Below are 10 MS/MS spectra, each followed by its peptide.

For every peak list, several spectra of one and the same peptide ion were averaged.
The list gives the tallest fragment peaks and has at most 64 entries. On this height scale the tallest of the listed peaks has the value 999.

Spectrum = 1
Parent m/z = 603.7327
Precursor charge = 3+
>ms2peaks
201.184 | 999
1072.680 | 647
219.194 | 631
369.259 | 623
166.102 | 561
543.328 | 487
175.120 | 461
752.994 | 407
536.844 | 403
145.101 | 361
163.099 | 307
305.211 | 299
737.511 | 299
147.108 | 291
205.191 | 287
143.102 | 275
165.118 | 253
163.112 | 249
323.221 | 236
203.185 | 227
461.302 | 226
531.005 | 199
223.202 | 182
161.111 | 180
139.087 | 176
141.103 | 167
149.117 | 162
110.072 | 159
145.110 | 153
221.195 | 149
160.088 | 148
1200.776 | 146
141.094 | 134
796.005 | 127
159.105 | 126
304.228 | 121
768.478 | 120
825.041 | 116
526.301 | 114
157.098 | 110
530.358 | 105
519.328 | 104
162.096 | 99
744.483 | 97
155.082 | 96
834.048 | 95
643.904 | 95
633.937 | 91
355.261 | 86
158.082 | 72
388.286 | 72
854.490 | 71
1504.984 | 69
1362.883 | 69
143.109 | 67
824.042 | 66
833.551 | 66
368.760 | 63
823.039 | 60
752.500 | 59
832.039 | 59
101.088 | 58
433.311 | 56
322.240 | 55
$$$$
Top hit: [+304.2054]-K[+304.2054]PK[+304.2054]PGLTR 90%
Molecular formula: C61[13C]21H145N22[15N]3O19
Fragment ions: 1072.680 y7+ | 369.259 b1++ | 543.328 y5+ | 175.120 y1+ | 536.844 y7++ | 305.211 intact tag | 737.511 b1+ | 526.301 y5-NH3+ | 633.937 b3++

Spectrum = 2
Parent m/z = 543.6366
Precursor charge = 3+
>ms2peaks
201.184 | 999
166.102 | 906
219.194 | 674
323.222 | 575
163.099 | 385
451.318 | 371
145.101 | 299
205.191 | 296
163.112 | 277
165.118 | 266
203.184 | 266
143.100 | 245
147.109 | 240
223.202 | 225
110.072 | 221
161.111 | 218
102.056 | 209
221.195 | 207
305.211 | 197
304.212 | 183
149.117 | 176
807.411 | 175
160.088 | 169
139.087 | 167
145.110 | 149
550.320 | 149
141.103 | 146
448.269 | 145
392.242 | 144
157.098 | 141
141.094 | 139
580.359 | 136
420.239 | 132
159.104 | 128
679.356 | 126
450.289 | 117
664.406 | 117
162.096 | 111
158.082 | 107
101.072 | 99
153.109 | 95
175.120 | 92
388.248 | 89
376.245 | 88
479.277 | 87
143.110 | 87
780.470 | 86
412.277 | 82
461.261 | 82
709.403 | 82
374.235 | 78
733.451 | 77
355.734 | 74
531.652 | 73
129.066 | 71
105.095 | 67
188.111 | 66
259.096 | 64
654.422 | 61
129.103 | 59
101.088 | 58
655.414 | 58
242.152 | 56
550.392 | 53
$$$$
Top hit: [+304.2054]-SSAEQLEEK[+304.2054] 90%
Molecular formula: C55[13C]14H117N17[15N]2O25
Fragment ions: 451.318 y1+ | 102.056 E immonium | 305.211 intact tag | 807.411 b5+ | 550.320 b3+ | 392.242 b1+ | 580.359 y2+ | 679.356 b4+ | 101.072 Q immonium | 479.277 b2+ | 461.261 b2-H2O+ | 709.403 y3+

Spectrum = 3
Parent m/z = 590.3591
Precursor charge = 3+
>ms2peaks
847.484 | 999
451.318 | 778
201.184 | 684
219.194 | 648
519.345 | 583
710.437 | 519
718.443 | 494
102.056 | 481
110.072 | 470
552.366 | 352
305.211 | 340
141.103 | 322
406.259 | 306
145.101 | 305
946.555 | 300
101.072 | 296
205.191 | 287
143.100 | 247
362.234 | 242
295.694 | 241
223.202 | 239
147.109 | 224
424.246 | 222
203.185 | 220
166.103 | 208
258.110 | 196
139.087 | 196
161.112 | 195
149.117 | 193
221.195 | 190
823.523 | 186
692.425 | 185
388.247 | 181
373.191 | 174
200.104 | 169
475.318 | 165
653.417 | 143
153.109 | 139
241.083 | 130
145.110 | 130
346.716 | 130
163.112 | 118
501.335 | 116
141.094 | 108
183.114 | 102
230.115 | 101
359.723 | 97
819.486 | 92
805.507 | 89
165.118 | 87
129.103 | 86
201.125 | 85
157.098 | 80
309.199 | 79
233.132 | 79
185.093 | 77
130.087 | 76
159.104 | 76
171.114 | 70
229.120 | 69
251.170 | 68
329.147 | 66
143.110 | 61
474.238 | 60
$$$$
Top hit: [+304.2054]-TLAQEVLGTTK[+304.2054] 99%
Molecular formula: C64[13C]14H137N19[15N]2O24
Fragment ions: 847.484 b5+ | 451.318 y1+ | 519.345 b2+ | 710.437 y4+ | 718.443 b4+ | 102.056 E immonium | 552.366 y2+ | 305.211 intact tag | 406.259 b1+ | 946.555 b6+ | 101.072 Q immonium | 823.523 y5+ | 692.425 y4-H2O+ | 653.417 y3+ | 346.716 y4-H2O++ | 501.335 b2-H2O+ | 819.486 a5+ | 805.507 y5-H2O+ | 329.147 AQE internal

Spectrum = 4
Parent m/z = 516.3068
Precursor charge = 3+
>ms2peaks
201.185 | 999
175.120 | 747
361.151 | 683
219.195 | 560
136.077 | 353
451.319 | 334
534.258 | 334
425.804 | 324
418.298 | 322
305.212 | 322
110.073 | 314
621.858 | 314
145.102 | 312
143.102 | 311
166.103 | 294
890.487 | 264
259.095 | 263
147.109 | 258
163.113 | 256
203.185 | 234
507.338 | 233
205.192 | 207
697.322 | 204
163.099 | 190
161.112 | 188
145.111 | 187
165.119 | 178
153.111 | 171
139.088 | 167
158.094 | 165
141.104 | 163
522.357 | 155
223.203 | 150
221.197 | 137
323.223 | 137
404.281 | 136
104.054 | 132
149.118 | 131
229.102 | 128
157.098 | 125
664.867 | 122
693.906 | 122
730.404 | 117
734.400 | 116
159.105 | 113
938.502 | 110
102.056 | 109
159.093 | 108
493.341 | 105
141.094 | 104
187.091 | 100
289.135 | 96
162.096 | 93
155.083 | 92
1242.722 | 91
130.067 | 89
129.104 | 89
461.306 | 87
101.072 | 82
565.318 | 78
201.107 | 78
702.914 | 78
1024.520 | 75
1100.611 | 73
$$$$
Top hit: [+304.2054]-LK[+304.2054]YPMMR 99%
Molecular formula: C56[13C]14H119N17[15N]2O15S2
Fragment ions: 175.120 y1+ | 136.077 Y immonium | 534.258 y4+ | 425.804 b2++ | 418.298 b1+ | 305.212 intact tag | 507.338 b3++ | 697.322 y5+ | 158.094 y1-NH3+ | 104.054 M immonium | 289.135 y2-NH3+ | 565.318 y6++

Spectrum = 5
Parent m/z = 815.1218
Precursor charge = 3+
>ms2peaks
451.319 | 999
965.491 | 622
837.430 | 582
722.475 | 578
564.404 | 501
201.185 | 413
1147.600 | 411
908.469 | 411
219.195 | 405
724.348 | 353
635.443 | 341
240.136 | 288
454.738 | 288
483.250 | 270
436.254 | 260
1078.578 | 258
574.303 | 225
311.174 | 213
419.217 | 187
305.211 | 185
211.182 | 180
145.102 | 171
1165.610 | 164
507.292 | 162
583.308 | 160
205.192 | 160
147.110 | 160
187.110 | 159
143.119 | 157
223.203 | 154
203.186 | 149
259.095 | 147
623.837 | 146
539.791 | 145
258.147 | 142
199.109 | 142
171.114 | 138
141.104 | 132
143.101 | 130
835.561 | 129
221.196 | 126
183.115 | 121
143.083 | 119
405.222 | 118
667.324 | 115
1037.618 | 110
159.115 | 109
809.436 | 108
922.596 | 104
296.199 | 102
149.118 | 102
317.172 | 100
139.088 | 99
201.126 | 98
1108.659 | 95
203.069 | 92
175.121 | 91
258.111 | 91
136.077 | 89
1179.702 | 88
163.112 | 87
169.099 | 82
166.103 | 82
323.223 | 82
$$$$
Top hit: [+304.2054]-MAC[+57.0215]GIAGLSVAADSLSAIK[+304.2054] 99%
Molecular formula: C91[13C]14H183N27[15N]2O32S2
Fragment ions: 451.319 y1+ | 965.491 b7+ | 837.430 b5+ | 722.475 y4+ | 564.404 y2+ | 1147.600 b9-H2O+ | 908.469 b6+ | 724.348 b4+ | 635.443 y3+ | 240.136 GLS-H2O internal | 436.254 b1+ | 1078.578 b8+ | 305.211 intact tag | 1165.610 b9+ | 507.292 b2+ | 187.110 SV internal | 143.119 GI-CO internal | 258.147 GLS internal | 171.114 GI internal | 835.561 y5+ | 183.115 LS-H2O internal | 143.083 AA internal | 667.324 b3+ | 1037.618 y7+ | 159.115 SV-CO internal | 809.436 a5+ | 922.596 y6+ | 201.126 LS internal | 1108.659 y8+ | 203.069 DS internal | 258.111 AAD internal | 1179.702 y9+ | 169.099 SV-H2O internal

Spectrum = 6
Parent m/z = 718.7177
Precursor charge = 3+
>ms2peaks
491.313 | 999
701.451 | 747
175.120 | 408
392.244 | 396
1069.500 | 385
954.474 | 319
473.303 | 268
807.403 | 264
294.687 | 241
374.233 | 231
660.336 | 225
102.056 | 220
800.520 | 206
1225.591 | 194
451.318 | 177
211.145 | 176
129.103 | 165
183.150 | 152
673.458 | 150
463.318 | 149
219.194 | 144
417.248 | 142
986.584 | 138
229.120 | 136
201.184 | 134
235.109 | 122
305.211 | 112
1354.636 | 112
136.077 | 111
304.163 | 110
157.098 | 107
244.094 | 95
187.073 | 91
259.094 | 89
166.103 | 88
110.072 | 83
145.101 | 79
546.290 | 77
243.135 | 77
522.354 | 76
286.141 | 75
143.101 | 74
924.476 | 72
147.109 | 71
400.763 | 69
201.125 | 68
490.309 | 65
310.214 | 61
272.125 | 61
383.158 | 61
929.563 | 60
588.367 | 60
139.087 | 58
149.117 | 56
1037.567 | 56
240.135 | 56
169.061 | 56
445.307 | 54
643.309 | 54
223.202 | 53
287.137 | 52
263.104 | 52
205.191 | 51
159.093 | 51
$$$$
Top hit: [+304.2054]-SVPLVEGVDFFNELER 99%
Molecular formula: C91[13C]7H152N23[15N]O30
Fragment ions: 491.313 b2+ | 701.451 b4+ | 175.120 y1+ | 392.244 b1+ | 1069.500 y8+ | 954.474 y7+ | 473.303 b2-H2O+ | 807.403 y6+ | 660.336 y5+ | 102.056 E immonium | 800.520 b5+ | 1225.591 y10+ | 211.145 PL internal | 129.103 GV-CO internal | 183.150 PL-CO internal | 673.458 a4+ | 463.318 a2+ | 417.248 y3+ | 986.584 b7+ | 229.120 VE internal | 235.109 DF-CO internal | 305.211 intact tag | 1354.636 y11+ | 304.163 y2+ | 157.098 GV internal | 244.094 NE internal | 187.073 EG internal | 546.290 y4+ | 243.135 EL internal | 286.141 VEG internal | 201.125 VE-CO internal | 310.214 VPL internal | 272.125 GVD internal | 929.563 b6+ | 588.367 b3+ | 169.061 EG-H2O internal | 643.309 y5-NH3+ | 287.137 y2-NH3+ | 263.104 DF internal

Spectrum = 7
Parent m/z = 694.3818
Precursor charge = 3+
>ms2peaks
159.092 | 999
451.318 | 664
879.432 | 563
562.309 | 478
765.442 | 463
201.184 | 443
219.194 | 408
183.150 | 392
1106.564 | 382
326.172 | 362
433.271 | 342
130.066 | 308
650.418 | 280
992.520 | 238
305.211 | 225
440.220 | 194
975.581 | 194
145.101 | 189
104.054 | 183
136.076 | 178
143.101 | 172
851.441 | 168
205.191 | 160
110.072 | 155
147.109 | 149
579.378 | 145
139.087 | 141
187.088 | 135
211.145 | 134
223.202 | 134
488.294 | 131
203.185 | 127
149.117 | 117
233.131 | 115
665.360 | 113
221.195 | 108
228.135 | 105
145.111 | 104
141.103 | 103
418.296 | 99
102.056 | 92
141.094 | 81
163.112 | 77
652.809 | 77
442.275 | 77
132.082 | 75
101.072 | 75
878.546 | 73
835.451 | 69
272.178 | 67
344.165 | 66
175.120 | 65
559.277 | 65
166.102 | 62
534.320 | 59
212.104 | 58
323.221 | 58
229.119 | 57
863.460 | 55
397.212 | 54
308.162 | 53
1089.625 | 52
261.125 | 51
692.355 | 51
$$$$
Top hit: [+304.2054]-QEMWINPLDAQK[+304.2054] 99%
Molecular formula: C79[13C]14H149N23[15N]2O26S
Fragment ions: 159.092 W immonium | 451.318 y1+ | 879.432 b4+ | 562.309 b2+ | 765.442 y4+ | 183.150 PL-CO internal | 1106.564 b6+ | 326.172 PLD internal | 433.271 b1+ | 650.418 y3+ | 992.520 b5+ | 305.211 intact tag | 440.220 NPLD internal | 975.581 y6+ | 104.054 M immonium | 851.441 a4+ | 579.378 y2+ | 211.145 PL internal | 488.294 y6++ | 665.360 a3+ | 228.135 IN internal | 102.056 E immonium | 101.072 Q immonium | 534.320 a2+ | 212.104 NP internal | 229.119 LD internal | 397.212 PLDA internal | 1089.625 y7+

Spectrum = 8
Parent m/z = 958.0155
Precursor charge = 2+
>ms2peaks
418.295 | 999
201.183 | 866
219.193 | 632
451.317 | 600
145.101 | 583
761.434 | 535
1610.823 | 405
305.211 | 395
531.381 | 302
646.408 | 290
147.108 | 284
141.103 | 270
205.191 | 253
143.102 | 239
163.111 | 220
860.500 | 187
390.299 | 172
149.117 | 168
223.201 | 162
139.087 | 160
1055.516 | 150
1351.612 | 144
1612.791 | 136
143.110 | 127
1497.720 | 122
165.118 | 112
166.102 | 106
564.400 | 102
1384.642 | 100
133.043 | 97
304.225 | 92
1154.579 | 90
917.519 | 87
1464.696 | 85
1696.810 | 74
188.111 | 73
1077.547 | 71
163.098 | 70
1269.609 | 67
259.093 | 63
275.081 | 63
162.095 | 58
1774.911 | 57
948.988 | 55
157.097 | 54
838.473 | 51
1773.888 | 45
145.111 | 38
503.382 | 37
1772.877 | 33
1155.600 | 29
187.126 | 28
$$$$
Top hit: [+304.2054]-LIDDVGC[+57.0215]C[+57.0215]NLK[+304.2054] 99%
Molecular formula: C67[13C]14H139N21[15N]2O25S2
Fragment ions: 418.295 b1+ | 451.317 y1+ | 761.434 b4+ | 305.211 intact tag | 531.381 b2+ | 646.408 b3+ | 860.500 b5+ | 390.299 a1+ | 1055.516 y6+ | 1351.612 b9+ | 1497.720 y10+ | 564.400 y2+ | 1384.642 y9+ | 133.043 C(cam) immonium | 1154.579 y7+ | 917.519 b6+ | 1464.696 b10+ | 1077.547 b7+ | 1269.609 y8+ | 275.081 C[+57.0215]N internal | 948.988 precursor-H2O++ | 157.097 VG internal | 838.473 y4+ | 503.382 a2+ | 1155.600 y7+ isotope

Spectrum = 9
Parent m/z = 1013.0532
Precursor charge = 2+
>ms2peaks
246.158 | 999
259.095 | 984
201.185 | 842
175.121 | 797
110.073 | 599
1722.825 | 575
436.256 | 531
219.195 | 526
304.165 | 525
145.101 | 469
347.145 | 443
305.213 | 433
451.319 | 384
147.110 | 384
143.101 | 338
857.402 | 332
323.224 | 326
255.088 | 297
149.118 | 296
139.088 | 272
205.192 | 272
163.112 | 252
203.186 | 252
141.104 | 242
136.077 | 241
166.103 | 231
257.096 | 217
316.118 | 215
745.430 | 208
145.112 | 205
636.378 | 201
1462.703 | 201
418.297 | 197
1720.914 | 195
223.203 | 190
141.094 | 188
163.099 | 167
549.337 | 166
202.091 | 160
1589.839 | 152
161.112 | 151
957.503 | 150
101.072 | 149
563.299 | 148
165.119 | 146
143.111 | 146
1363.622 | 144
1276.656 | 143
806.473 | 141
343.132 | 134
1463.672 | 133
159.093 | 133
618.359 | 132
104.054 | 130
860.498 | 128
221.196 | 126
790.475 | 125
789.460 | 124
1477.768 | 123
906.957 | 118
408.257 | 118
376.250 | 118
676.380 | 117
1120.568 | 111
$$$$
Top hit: [+304.2054]-MLSIGVYPDVTLADAR 99%
Molecular formula: C83[13C]7H149N22[15N]O27S
Fragment ions: 246.158 y2+ | 175.121 y1+ | 436.256 b1+ | 305.213 intact tag | 136.077 Y immonium | 745.430 y7+ | 636.378 b3+ | 549.337 b2+ | 1589.839 y15+ | 957.503 y9+ | 1276.656 y12+ | 806.473 b5+ | 618.359 b3-H2O+ | 104.054 M immonium | 408.257 a1+ | 1120.568 y10+

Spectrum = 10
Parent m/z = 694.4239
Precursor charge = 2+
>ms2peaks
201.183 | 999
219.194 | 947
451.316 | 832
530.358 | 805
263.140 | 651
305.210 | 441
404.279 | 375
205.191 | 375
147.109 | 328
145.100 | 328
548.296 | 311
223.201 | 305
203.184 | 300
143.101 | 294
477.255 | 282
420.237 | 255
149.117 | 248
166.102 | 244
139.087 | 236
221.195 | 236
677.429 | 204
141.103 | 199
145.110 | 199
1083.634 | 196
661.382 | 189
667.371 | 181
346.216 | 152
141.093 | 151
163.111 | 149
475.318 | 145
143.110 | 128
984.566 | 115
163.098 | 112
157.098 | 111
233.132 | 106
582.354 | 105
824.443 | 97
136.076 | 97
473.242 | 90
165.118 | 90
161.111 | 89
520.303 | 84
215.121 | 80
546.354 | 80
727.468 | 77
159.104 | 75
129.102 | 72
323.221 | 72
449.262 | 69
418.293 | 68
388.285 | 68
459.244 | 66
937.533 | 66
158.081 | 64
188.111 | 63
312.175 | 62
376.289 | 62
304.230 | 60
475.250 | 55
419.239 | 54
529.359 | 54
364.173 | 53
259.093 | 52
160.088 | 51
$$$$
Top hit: [+304.2054]-VAADYLK[+304.2054] 99%
Molecular formula: C50[13C]14H106N14[15N]2O17
Fragment ions: 451.316 y1+ | 305.210 intact tag | 404.279 b1+ | 661.382 b4+ | 475.318 b2+ | 984.566 y6+ | 824.443 b5+ | 136.076 Y immonium | 546.354 b3+ | 727.468 y3+ | 937.533 b6+ | 376.289 a1+

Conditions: The sample is from Escherichia coli. Fragmentation type: HCD.